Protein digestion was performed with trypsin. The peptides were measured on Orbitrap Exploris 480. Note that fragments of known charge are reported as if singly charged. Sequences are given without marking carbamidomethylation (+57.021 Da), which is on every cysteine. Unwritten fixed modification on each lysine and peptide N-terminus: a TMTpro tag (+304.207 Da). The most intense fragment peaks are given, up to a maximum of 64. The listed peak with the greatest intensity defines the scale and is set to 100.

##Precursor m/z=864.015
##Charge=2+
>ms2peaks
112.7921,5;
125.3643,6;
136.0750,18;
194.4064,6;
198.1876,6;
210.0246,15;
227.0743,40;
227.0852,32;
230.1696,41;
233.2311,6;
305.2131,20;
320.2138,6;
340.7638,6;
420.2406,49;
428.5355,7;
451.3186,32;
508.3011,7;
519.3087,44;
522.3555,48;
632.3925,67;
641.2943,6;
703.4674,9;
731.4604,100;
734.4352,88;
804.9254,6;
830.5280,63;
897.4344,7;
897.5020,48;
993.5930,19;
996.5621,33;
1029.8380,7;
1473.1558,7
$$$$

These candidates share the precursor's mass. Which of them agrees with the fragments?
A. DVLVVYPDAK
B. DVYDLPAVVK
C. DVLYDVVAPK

Final answer: A, DVLVVYPDAK. Looking at matched b and y ions, we get 11 for A, 3 for B and 4 for C.

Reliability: 0.99
Ion assignments: b4 731.46; y4 734.44; b3 632.39; b5 830.53; b1 420.24; y2 522.36; y5 897.50; b2 519.31; y6 996.56; y1 451.32; whole tag 305.21; b6 993.59; imm(Y) 136.08; a4 703.47